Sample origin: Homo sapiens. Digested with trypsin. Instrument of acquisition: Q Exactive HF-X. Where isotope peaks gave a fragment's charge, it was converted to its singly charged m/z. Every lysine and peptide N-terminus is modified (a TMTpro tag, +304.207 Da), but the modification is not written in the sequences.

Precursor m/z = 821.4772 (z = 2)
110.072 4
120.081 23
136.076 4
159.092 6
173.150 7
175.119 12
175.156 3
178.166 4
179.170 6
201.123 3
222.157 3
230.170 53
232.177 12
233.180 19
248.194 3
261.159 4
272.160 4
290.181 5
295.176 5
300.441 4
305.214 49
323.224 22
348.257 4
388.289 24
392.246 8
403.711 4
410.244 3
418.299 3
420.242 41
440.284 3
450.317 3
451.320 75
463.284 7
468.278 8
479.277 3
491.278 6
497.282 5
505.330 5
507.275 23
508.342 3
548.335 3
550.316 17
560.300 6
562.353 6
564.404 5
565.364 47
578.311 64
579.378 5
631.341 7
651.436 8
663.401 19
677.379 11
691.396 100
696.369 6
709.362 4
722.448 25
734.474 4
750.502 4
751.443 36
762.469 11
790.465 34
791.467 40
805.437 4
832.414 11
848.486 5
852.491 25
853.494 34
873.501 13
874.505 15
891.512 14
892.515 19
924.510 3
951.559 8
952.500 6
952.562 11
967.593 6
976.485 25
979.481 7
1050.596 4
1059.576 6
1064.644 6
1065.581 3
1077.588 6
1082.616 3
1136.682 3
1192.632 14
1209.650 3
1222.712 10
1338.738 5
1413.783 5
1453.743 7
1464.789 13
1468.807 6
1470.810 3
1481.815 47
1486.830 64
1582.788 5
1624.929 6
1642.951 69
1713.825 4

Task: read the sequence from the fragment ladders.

Precursor m/z 821.4772 at 2+ works out to 1640.940 Da neutral mass.

In the y series, reading runs from the C-terminus and begins at water plus a proton (19.018):
y1 451.320: +432.302 = K(+304.21)
y2 565.364: +114.044 = N
y3 751.443: +186.079 = W
y4 852.491: +101.048 = T
y5 951.559: +99.068 = V
y6 1064.644: +113.085 = L/I
y8 1222.712: +158.068 = possibly A + S, or G + T
Last y ion to whole peptide (MH+): 419.24 = D with the terminal +304.21

b series (read from the N-terminus; start 1.007, a proton):
b1 420.242: +419.235 = D with the terminal +304.21
b2 507.275: +87.033 = S
b3 578.311: +71.036 = A
b4 691.396: +113.085 = L/I
b5 790.465: +99.069 = V
b6 891.512: +101.047 = T
b7 1077.588: +186.076 = W
Gap between the last b ion and the whole peptide (MH+, less water): 546.35 = possibly K(+304.21) + N

Assigned peptide DSALVTWNK, theoretical mass 1640.938 Da. Telling L from I takes more than these masses.

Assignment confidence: 0.99
Peaks accounted for: Imm-W at 159.092, int SAL at 272.160, intact tag at 305.214, a1 at 392.246, b1 at 420.242, y1 at 451.320, a2 at 479.277, b2 at 507.275, y2-NH3 at 548.335, a3 at 550.316, b3-H2O at 560.300, y2 at 565.364, b3 at 578.311, a4 at 663.401, b4 at 691.396, y3 at 751.443, a5 at 762.469, b5 at 790.465, y4 at 852.491, b6-H2O at 873.501, b6 at 891.512, y5 at 951.559, b7-H2O at 1059.576, y6 at 1064.644, b7 at 1077.588, y8 at 1222.712